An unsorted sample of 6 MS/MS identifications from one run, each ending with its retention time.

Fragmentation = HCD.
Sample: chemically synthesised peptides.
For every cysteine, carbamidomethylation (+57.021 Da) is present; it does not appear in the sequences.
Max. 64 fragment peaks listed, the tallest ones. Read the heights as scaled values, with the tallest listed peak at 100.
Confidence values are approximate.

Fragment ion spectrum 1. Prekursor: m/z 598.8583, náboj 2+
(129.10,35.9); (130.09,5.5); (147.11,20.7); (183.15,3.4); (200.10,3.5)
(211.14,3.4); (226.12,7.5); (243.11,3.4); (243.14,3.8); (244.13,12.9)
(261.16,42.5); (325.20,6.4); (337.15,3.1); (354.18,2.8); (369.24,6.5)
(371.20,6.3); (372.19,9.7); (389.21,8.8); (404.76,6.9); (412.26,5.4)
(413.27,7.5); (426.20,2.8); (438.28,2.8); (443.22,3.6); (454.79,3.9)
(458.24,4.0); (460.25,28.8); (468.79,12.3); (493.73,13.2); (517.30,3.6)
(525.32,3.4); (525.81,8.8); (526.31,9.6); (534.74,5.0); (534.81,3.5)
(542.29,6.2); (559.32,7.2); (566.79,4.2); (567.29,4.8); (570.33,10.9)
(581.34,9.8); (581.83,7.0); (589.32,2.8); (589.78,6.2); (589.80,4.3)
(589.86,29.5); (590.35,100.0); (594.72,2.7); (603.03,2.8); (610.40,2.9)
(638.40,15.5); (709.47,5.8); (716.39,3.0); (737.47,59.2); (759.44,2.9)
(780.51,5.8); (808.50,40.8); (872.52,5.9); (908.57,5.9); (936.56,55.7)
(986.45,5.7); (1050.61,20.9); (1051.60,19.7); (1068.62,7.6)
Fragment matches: p-NH3++ 590.35, b7 737.47, b9 936.56, y2 261.16, b8 808.50, y1-H2O 129.10, p-H2O++ 589.86, y4 460.25, b10 1050.61, y1 147.11, b6 638.40, y2-NH3 244.13, b9++ 468.79, y3-NH3 372.19, b10++ M+1 526.31, b10++ 525.81, y3 389.21, y5 559.32, b8++ 404.76, b7++ 369.24, b3 325.20, y3-H2O 371.20, y8 872.52, a9 908.57, a7 709.47, a8 780.51, y1-NH3 130.09, int(LVAQ) 412.26, y2-H2O 243.14, b10-NH3++ 517.30, y4-NH3 443.22, int(AQ) 200.10, b5 525.32, int(QN) 243.11, y7 759.44, a6 610.40, b4 438.28
Ranking: {"PARISLVAQNK": 0.99}
Eluted at 23.2 min

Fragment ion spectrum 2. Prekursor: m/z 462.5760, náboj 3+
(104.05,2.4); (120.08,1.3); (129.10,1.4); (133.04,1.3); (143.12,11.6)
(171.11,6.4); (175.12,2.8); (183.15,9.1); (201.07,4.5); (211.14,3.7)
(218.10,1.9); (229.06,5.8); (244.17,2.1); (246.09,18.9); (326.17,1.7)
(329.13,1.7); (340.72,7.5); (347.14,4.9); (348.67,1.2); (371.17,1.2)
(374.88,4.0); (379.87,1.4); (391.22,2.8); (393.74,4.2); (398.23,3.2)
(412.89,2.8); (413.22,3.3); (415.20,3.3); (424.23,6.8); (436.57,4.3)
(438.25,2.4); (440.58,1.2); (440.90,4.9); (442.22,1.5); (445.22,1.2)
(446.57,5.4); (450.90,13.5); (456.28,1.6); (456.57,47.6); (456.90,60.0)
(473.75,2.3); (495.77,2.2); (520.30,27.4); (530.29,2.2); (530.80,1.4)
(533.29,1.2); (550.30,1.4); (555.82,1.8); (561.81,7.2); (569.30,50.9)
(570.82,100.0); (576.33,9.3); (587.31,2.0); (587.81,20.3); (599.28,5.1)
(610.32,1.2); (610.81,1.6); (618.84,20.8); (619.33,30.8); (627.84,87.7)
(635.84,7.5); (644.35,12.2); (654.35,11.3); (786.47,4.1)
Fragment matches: y9++ 570.82, y10++ 627.84, p-NH3+++ 456.90, p-H2O+++ 456.57, y10-NH3++ 619.33, y8++ 520.30, y10-H2O++ 618.84, b2 246.09, y5++ 340.72, y9-H2O++ 561.81, b2-NH3 229.06, b3 347.14, y6++ 398.23, y1 175.12, imm(M) 104.05, a2 218.10, b3-H2O 329.13
Ranking: {"MNTLMDVLRHR": 0.99}
Eluted at 38.0 min

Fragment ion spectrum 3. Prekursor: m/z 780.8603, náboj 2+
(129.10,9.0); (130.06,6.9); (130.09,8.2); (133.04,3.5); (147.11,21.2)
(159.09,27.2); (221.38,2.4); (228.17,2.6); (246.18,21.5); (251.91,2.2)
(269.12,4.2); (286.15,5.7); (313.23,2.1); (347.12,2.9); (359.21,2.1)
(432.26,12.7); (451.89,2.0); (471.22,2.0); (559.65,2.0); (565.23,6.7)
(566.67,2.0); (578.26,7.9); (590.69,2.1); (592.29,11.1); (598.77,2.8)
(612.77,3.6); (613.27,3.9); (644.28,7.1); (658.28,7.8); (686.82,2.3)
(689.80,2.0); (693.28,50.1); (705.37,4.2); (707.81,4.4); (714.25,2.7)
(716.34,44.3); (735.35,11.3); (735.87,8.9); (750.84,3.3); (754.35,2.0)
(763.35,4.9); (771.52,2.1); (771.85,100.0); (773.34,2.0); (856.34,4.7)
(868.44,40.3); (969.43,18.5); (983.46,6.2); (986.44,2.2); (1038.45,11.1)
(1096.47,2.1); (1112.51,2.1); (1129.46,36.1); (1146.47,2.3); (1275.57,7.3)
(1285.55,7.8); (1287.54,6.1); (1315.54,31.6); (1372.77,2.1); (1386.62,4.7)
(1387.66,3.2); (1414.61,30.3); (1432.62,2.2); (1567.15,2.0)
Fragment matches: p-H2O++ 771.85, b5 693.28, y10++ 716.34, y6 868.44, b8 1129.46, b9 1315.54, b10 1414.61, imm(W) 159.09, y2 246.18, y1 147.11, b7 969.43, y3 432.26, y4 592.29, y1-H2O 129.10, y1-NH3 130.09, b4 578.26, b9++ 658.28, y9 1275.57, b8++ 565.23, y7 983.46, a9 1287.54, b2 286.15, b6 856.34, b10++ 707.81, b2-NH3 269.12, y5 705.37, imm(C(cam)) 133.04, int(CW) 347.12, y2-H2O 228.17, y8 1112.51
Ranking: {"ERYEDYLCWVK": 0.99}
Eluted at 41.2 min

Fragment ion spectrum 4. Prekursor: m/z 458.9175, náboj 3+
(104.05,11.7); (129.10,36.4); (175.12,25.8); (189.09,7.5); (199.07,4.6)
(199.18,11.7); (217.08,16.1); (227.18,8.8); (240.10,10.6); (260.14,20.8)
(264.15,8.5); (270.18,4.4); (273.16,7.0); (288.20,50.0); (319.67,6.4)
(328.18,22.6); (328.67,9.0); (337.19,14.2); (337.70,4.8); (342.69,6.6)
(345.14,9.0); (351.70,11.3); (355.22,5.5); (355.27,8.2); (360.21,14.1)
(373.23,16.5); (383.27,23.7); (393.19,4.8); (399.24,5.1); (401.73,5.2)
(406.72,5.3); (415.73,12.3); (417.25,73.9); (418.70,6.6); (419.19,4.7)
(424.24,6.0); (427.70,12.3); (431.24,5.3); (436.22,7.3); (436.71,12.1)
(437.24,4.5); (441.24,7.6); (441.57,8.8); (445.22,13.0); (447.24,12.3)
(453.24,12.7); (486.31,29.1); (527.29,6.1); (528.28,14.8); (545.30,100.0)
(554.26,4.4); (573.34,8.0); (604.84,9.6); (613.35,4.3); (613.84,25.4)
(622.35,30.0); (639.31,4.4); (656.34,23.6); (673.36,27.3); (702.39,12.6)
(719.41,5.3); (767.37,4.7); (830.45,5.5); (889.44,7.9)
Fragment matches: y4 545.30, y3 417.25, y2 288.20, y10++ 622.35, b4 486.31, y5 673.36, y1 175.12, y10-NH3++ 613.84, y5-NH3 656.34, y5-H2O++ 328.18, b2 260.14, b3 373.23, int(SE) 217.08, y4-NH3 528.28, y5++ 337.19, y7++ 445.22, p-NH3+++ 453.24, b6 702.39, b7++ 415.73, y7-NH3++ 436.71, int(LL-CO) 199.18, imm(M) 104.05, b6++ 351.70, y5-NH3++ 328.67, int(SEQ) 345.14, int(LL) 227.18, y4-H2O++ 264.15, int(KLL) 355.27, b5 573.34, y7 889.44, int(SE-CO) 189.09, y7-H2O++ 436.22, y4++ 273.16, b6-H2O++ 342.69, y4-H2O 527.29, b7 830.45, b3-H2O 355.22, b7-H2O++ 406.72, y3-H2O 399.24, y6-NH3++ 393.19, int(SE-H2O) 199.07, y10-H2O++ 613.35
Ranking: {"MKLLSEQQELR": 0.99}
Eluted at 29.3 min

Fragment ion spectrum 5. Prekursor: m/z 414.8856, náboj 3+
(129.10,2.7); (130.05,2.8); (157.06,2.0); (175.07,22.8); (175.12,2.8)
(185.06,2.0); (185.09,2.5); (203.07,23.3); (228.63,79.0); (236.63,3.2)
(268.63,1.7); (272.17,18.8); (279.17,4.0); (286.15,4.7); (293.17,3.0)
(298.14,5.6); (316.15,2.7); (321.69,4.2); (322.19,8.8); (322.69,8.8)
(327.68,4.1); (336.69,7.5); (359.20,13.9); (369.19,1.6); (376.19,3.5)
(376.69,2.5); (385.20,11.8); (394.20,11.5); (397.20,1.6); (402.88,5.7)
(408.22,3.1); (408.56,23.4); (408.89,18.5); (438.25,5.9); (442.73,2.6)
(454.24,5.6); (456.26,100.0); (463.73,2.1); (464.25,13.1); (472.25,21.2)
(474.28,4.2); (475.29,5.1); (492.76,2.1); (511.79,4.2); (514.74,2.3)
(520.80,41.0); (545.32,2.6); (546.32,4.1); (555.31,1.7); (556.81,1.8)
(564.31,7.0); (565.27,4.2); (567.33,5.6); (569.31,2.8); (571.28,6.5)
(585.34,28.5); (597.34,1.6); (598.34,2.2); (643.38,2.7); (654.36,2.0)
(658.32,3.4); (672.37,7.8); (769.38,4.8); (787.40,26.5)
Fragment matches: y4 456.26, y4++ 228.63, y9++ 520.80, b5 585.34, b7 787.40, b2 203.07, a2 175.07, b4 472.25, y2 272.17, y3 359.20, y8++ 464.25, b7-H2O++ 385.20, b7++ 394.20, b6 672.37, b6++ 336.69, y10++ 564.31, y5 571.28, y4-H2O 438.25, b5-H2O 567.33, b4-H2O 454.24, b3-H2O 298.14, b7-H2O 769.38, y5++ 286.15, y9-H2O++ 511.79, b6-H2O++ 327.68, y6 658.32, b4++ 236.63, b5++ 293.17, y1 175.12, b3 316.15, b8++ 442.73, int(PS) 185.09, b2-H2O 185.06, b6-H2O 654.36, y10-H2O++ 555.31
Ranking: {"DSLRISDPSPR": 0.99}
Eluted at 24.4 min

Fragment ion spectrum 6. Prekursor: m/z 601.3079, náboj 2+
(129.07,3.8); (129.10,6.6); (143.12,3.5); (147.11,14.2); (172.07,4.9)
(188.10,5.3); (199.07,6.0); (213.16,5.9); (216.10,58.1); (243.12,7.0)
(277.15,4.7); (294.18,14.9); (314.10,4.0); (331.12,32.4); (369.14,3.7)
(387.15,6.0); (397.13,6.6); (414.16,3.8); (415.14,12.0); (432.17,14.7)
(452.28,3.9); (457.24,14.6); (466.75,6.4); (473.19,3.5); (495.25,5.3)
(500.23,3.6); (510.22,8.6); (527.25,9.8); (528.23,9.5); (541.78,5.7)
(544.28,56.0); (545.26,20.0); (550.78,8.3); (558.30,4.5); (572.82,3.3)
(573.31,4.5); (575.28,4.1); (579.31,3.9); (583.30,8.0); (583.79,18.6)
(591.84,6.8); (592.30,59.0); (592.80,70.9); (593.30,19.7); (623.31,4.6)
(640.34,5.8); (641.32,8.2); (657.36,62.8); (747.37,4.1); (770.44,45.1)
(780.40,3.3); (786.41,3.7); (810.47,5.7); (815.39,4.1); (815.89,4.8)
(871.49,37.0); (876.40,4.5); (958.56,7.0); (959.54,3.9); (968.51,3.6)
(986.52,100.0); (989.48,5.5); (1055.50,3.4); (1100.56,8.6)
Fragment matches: y8 986.52, p-H2O++ M+1 592.80, y5 657.36, p-H2O++ 592.30, b2 216.10, y4 544.28, y6 770.44, y7 871.49, b3 331.12, y2 294.18, b4 432.17, y3 457.24, y1 147.11, b4-NH3 415.14, b5-H2O 527.25, b5-NH3 528.23, y9 1100.56, y9++ 550.78, b6-NH3 641.32, y1-H2O 129.10, b2-NH3 199.07, b6-H2O 640.34, y9-H2O++ 541.78, a2 188.10, y2-NH3 277.15, b3-NH3 314.10, b4-H2O 414.16, y8-H2O 968.51, b9 1055.50
Ranking: {"TNDTLLSYFK": 0.99}
Eluted at 46.6 min